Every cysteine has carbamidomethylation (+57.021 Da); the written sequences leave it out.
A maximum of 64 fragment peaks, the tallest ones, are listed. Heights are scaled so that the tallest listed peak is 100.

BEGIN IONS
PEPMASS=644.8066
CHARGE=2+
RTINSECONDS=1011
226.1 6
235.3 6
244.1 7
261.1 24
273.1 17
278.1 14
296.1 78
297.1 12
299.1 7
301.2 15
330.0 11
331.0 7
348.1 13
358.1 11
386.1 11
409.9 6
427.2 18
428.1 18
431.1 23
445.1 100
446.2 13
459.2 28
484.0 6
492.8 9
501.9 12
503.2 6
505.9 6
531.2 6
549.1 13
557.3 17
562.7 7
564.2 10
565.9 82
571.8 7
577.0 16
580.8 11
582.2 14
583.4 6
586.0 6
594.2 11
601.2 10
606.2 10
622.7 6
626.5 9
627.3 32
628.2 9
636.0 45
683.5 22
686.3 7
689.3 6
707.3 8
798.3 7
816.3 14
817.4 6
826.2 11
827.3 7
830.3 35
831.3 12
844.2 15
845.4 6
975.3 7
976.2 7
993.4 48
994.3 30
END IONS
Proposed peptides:
1) TGHYFTHPSNK, confident
Mods: none
Backbone bonds with an ion: 9 of 10
Protein match: Probable anti-sigma-M factor YhdL (yhdL, O07581)
Residues whose order the peaks leave open: N10-K11
Marked peaks: 244.1 is y2-NH3, 261.1 is y2, 278.1 is b3-H2O, 296.1 is b3, 348.1 is y3, 428.1 is y4-NH3, 431.1 is a4, 445.1 is y4, 446.2 is y4 13C, 459.2 is b4, 564.2 is y5-H2O, 565.9 is y9 2+, 582.2 is y5, 583.4 is y5 13C, 594.2 is y10 2+, 606.2 is b5, 636.0 is precursor-H2O 2+, 689.3 is b6-H2O, 707.3 is b6, 816.3 is a7, 826.2 is b7-H2O, 830.3 is y7, 831.3 is y7 13C, 844.2 is b7, 845.4 is b7 13C, 993.4 is y8, 994.3 is y8 13C

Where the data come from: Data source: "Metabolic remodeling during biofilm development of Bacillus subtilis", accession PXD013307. Sample origin: Bacillus subtilis subsp. subtilis NCIB 3610 = ATCC 6051 = DSM 10. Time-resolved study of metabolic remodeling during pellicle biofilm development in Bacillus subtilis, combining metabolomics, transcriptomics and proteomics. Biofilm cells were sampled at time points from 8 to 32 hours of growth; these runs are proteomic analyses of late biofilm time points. The sample: strain: NCIB 3610; material: pellicle biofilm cells; time: 32 h. Proteolytic enzyme: trypsin. Precursors were fragmented using HCD. Fragment m/z values are accurate only to about 0.5.